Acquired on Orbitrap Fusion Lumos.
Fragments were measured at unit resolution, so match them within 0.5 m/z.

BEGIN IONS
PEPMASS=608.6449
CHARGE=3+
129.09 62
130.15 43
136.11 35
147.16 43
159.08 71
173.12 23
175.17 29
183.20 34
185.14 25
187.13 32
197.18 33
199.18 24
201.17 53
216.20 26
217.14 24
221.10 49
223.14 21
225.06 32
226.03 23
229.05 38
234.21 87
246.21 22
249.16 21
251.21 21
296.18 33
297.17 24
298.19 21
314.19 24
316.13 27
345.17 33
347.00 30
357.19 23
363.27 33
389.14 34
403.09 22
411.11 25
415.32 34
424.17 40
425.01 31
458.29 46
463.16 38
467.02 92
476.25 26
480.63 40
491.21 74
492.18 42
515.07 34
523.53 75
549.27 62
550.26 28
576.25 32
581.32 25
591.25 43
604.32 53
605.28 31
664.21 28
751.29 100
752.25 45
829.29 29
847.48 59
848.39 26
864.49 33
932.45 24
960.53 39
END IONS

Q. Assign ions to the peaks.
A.
  147.16 y1+ +K
  234.21 y2+ +S
  363.27 y3+ +E
  549.27 y4+ +W
  664.21 y5+ +D
  751.29 y6+ +S
  864.49 y7+ +I
  225.06 b2+ +(-17.03)-QI
  491.21 b4+ +EH
  246.21 b4++
  604.32 b5+ +L
  847.48 b7+ +KD
  424.17 b7++
  960.53 b8+ +L
  129.09 y1-H2O+
  216.20 y2-H2O+
  197.18 a2+
  159.08 Imm-W
  550.26 y4+ isotope
  752.25 y6+ isotope
  848.39 b7+ isotope

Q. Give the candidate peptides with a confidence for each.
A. (-17.03)-QIEHLKDLISDWESK
How sure: confident

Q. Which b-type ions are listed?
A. b2, b4, b5, b7 and b8.

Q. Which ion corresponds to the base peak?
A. The peak at m/z 751.29 belongs to y6+, i.e. the last 6 residues (SDWESK), charge 1+.

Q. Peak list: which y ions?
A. y1, y2, y3, y4, y5, y6 and y7.